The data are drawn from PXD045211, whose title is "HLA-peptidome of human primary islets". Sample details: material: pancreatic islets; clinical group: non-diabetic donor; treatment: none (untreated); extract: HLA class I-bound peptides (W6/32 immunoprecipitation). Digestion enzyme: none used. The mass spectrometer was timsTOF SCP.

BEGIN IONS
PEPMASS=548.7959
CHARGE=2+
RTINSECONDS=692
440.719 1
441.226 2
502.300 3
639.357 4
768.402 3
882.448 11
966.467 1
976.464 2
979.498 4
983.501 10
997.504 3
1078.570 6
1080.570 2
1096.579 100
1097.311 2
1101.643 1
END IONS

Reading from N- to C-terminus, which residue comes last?
The residue is valine (V).

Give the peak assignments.
p 1096.579, y_7 882.448, y_8 983.501, b_8 979.498, y_5 639.357, y_4 502.300, y_6 768.402, y_8-NH3 966.467, b_7^2 440.719

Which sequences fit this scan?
{"LTNEHERVV": "near certain"}